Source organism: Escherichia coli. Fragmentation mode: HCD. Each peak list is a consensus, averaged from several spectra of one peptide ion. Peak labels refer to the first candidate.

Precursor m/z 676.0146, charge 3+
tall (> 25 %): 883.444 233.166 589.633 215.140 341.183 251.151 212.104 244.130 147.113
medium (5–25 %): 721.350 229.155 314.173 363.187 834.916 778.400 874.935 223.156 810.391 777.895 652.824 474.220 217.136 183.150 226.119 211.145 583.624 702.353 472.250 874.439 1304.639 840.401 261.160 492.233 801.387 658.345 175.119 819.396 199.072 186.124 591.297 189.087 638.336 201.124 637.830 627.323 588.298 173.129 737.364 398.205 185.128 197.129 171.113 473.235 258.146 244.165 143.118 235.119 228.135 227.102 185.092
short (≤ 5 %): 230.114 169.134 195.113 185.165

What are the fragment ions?
147.11 (y(1)), 363.19 (y(3)), 492.23 (y(4)), 591.30 (y(5)), 1304.64 (y(10)), 652.82 (y(10)++), 721.35 (y(11)++), 777.90 (y(12)++), 834.92 (y(13)++), 883.44 (y(14)++), 261.16 (b(2)), 472.25 (b(4)), 258.15 (y(2)-H2O), 474.22 (y(4)-H2O), 874.44 (y(14)-H2O++), 874.94 (y(14)-NH3++), 233.17 (a(2)), 627.32 (int(HRFW)), 778.40 (y(12)++ M+1)

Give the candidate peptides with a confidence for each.
FLPNLHSHRFWVESEK [0.99]

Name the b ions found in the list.
b2 and b4.